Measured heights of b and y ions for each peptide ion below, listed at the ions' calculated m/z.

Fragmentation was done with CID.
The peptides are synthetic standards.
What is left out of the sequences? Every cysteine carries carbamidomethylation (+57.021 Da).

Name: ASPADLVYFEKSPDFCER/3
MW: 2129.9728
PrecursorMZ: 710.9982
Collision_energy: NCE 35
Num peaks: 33
256.129 2 b3
304.162 2 y2
306.134 1 y4(2+)
327.166 8 b4
363.647 2 y5(2+)
412.174 67 y6(2+)
442.193 11 b5
455.690 9 y7(2+)
464.192 7 y3
519.737 14 y8(2+)
555.277 18 b6
584.259 11 y9(2+)
611.261 33 y4
611.311 33 b11(2+)
654.346 56 b7
654.827 56 b12(2+)
703.354 100 b13(2+)
726.288 11 y5
760.867 8 b14(2+)
817.409 15 b8
823.340 67 y6
834.401 8 b15(2+)
910.372 33 y7
914.417 2 b16(2+)
938.433 42 y15(2+)
964.477 11 b9
978.938 16 b17(2+)
1038.467 4 y8
1093.520 6 b10
1167.510 1 y9
1221.615 6 b11
1308.647 7 b12
1477.642 1 y11

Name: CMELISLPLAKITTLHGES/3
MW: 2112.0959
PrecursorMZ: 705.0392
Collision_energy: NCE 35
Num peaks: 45
215.090 1 y4(2+)
235.092 1 y2
292.078 11 b2
292.114 11 y3
322.156 1 y6(2+)
372.680 1 y7(2+)
421.121 23 b3
429.173 8 y4
429.222 8 y8(2+)
493.269 2 y9(2+)
528.788 1 y10(2+)
534.205 15 b4
542.257 2 y5
585.330 2 y11(2+)
633.856 16 y12(2+)
643.305 7 y6
647.289 12 b5
685.383 2 b12(2+)
690.398 20 y13(2+)
733.914 77 y14(2+)
734.321 77 b6
744.352 7 y7
786.430 1 b14(2+)
790.456 73 y15(2+)
846.998 59 y16(2+)
847.405 59 b7
857.436 8 y8
911.502 100 b16(2+)
911.520 100 y17(2+)
944.458 1 b8
977.040 5 y18(2+)
985.531 4 y9
1004.534 1 b18(2+)
1056.568 2 y10
1057.542 1 b9
1128.579 2 b10
1169.652 1 y11
1256.674 1 b11
1266.705 6 y12
1369.758 1 b12
1466.821 1 y14
1571.854 1 b14
1579.905 1 y15
1684.938 1 b15
1692.990 1 y16

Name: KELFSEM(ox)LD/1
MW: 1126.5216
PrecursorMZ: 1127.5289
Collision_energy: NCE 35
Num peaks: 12
371.229 1 b3
394.164 1 y3
518.297 10 b4
523.207 1 y4
605.329 8 b5
610.239 3 y5
734.372 37 b6
757.307 9 y6
870.391 13 y7
881.407 24 b7
994.491 100 b8
999.434 7 y8

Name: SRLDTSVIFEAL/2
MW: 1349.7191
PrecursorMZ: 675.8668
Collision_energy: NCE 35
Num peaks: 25
203.139 3 y2
244.140 1 b2
332.182 3 y3
357.224 1 b3
380.203 1 b7(2+)
436.745 2 b8(2+)
472.251 3 b4
479.250 18 y4
510.280 6 b9(2+)
573.299 2 b5
574.801 28 b10(2+)
592.334 23 y5
610.320 100 b11(2+)
632.351 3 y11(2+)
660.331 5 b6
691.403 1 y6
759.400 22 b7
778.435 1 y7
872.484 42 b8
879.482 1 y8
994.509 1 y9
1019.552 17 b9
1107.593 3 y10
1148.595 19 b10
1219.632 3 b11

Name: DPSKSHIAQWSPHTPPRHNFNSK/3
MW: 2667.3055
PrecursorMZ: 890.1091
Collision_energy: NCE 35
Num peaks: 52
300.119 3 b3
305.153 1 y5(2+)
348.188 2 y3
373.683 1 y6(2+)
383.198 1 b7(2+)
418.717 1 b8(2+)
428.214 6 b4
495.256 4 y4
500.260 3 y8(2+)
515.246 2 b5
548.786 23 y9(2+)
599.310 6 y10(2+)
609.299 4 y5
619.302 3 b11(2+)
652.305 4 b6
667.828 7 b12(2+)
667.839 7 y11(2+)
716.366 41 y12(2+)
736.357 4 b13(2+)
746.358 7 y6
759.882 20 y13(2+)
765.389 19 b7
786.881 13 b14(2+)
835.408 18 b15(2+)
836.426 14 b8
852.921 58 y14(2+)
883.934 1 b16(2+)
902.459 2 y7
916.951 13 y15(2+)
952.469 92 y16(2+)
961.985 2 b17(2+)
964.485 6 b9
999.512 4 y8
1009.011 36 y17(2+)
1030.514 3 b18(2+)
1077.541 57 y18(2+)
1087.536 4 b19(2+)
1096.565 63 y9
1121.057 100 y19(2+)
1150.564 5 b10
1161.070 7 b20(2+)
1185.104 18 y20(2+)
1197.612 13 y10
1228.620 10 y21(2+)
1237.596 11 b11
1261.607 6 b22(2+)
1334.649 1 b12
1334.671 1 y11
1431.724 7 y12
1471.708 3 b13
1518.756 1 y13
1572.755 4 b14

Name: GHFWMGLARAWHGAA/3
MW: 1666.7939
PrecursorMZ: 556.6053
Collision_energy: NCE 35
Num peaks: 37
161.092 1 y2
178.090 3 y4(2+)
195.088 15 b2
218.114 1 y3
271.130 1 y5(2+)
330.142 1 b5(2+)
342.156 10 b3
355.172 3 y4
384.699 1 y7(2+)
415.194 1 b7(2+)
420.217 1 y8(2+)
450.713 2 b8(2+)
476.759 2 y9(2+)
505.270 5 y10(2+)
541.252 4 y5
564.282 1 b10(2+)
570.790 6 y11(2+)
612.289 1 y6
657.322 7 b11(2+)
659.276 1 b5
663.830 33 y12(2+)
716.297 1 b6
725.851 15 b12(2+)
737.364 100 y13(2+)
754.362 3 b13(2+)
768.390 1 y7
789.880 1 b14(2+)
805.893 1 y14(2+)
829.381 1 b7
839.427 1 y8
900.419 1 b8
952.511 1 y9
1009.533 1 y10
1056.520 1 b9
1127.557 1 b10
1140.573 1 y11
1313.636 1 b11

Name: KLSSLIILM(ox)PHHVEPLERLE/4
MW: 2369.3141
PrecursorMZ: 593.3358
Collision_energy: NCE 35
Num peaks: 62
208.629 1 b4(2+)
209.126 1 y3(2+)
242.186 2 b2
261.145 4 y2
265.171 1 b5(2+)
273.648 1 y4(2+)
321.713 1 b6(2+)
329.218 1 b3
330.190 1 y5(2+)
374.536 4 y9(3+)
378.716 40 y6(2+)
416.250 1 b4
417.246 4 y3
417.249 4 b11(3+)
443.237 3 y7(2+)
452.574 5 y11(3+)
492.772 2 y8(2+)
501.586 4 y12(3+)
508.315 6 b9(2+)
529.334 22 b5
539.280 91 y13(3+)
546.288 15 y4
556.841 3 b10(2+)
561.301 5 y9(2+)
571.324 15 b15(3+)
609.018 5 b16(3+)
614.670 4 y15(3+)
625.370 7 b11(2+)
629.831 9 y10(2+)
642.419 33 b6
652.033 3 b17(3+)
652.364 3 y16(3+)
659.372 9 y5
678.357 78 y11(2+)
681.375 4 y17(3+)
693.900 10 b12(2+)
741.761 9 b19(3+)
743.434 12 b13(2+)
748.080 9 y19(3+)
751.875 32 y12(2+)
755.503 23 b7
756.425 46 y6
807.955 100 b14(2+)
808.417 100 y13(2+)
856.482 2 b15(2+)
864.959 43 y14(2+)
868.587 7 b8
885.468 5 y7
921.501 5 y15(2+)
978.043 1 y16(2+)
984.536 2 y8
1015.622 3 b9
1021.559 1 y17(2+)
1055.596 1 b18(2+)
1065.075 1 y18(2+)
1112.675 1 b10
1121.595 2 y9
1121.617 2 y19(2+)
1249.734 1 b11
1258.654 1 y10
1355.707 1 y11
1502.742 1 y12

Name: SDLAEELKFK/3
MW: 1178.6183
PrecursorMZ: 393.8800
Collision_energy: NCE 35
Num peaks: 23
147.113 1 y1
203.066 21 b2
211.642 1 y3(2+)
268.184 4 y4(2+)
294.181 2 y2
316.150 7 b3
332.705 2 y5(2+)
387.187 2 b4
397.226 4 y6(2+)
422.276 1 y3
432.745 34 y7(2+)
443.729 1 b8(2+)
489.287 100 y8(2+)
516.230 1 b5
517.264 1 b9(2+)
535.360 1 y4
546.800 14 y9(2+)
645.273 1 b6
664.403 1 y5
758.357 1 b7
793.445 1 y6
864.483 1 y7
886.452 1 b8

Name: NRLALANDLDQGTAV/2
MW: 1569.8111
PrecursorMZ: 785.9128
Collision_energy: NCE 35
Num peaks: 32
271.151 5 b2
290.171 2 y3
347.193 5 y4
377.222 1 b7(2+)
384.235 7 b3
455.272 26 b4
475.251 15 y5
491.277 1 b9(2+)
548.791 3 b10(2+)
568.357 44 b5
590.278 15 y6
612.820 7 b11(2+)
639.394 34 b6
641.331 9 b12(2+)
691.855 84 b13(2+)
703.362 11 y7
727.373 100 b14(2+)
728.891 4 y14(2+)
753.437 24 b7
818.389 5 y8
868.464 18 b8
932.432 17 y9
981.548 37 b9
1003.469 25 y10
1096.575 42 b10
1116.553 19 y11
1187.590 4 y12
1224.633 32 b11
1281.655 8 b12
1300.674 5 y13
1382.702 5 b13
1453.739 1 b14

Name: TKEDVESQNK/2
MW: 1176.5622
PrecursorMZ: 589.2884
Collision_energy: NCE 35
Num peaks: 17
230.150 21 b2
261.156 8 y2
303.148 5 y5(2+)
359.193 20 b3
389.214 7 y3
459.214 21 b8(2+)
474.219 45 b4
474.717 45 y8(2+)
476.246 46 y4
538.765 16 y9(2+)
573.288 47 b5
605.289 32 y5
702.330 20 b6
704.357 29 y6
819.384 50 y7
948.427 100 y8
1031.464 9 b9

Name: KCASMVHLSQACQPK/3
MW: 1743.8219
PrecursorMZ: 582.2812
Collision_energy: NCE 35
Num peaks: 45
180.589 1 b3(2+)
186.616 1 y3(2+)
224.105 1 b4(2+)
244.166 9 y2
266.631 1 y4(2+)
289.133 2 b2
289.625 2 b5(2+)
302.150 1 y5(2+)
339.159 1 b6(2+)
360.170 1 b3
366.179 1 y6(2+)
372.224 2 y3
407.689 50 b7(2+)
409.695 1 y7(2+)
447.202 1 b4
464.231 18 b8(2+)
466.237 3 y8(2+)
507.747 13 b9(2+)
532.255 11 y4
534.766 11 y9(2+)
571.776 10 b10(2+)
578.242 1 b5
584.301 1 y10(2+)
603.292 13 y5
607.294 7 b11(2+)
649.821 2 y11(2+)
677.311 22 b6
687.310 4 b12(2+)
693.337 5 y12(2+)
728.855 20 y13(2+)
731.350 14 y6
751.339 12 b13(2+)
799.865 10 b14(2+)
808.871 100 y14(2+)
814.370 9 b7
818.383 49 y7
927.454 1 b8
931.467 20 y8
1014.486 1 b9
1068.526 5 y9
1142.545 1 b10
1167.594 1 y10
1213.582 1 b11
1373.612 1 b12
1385.666 1 y12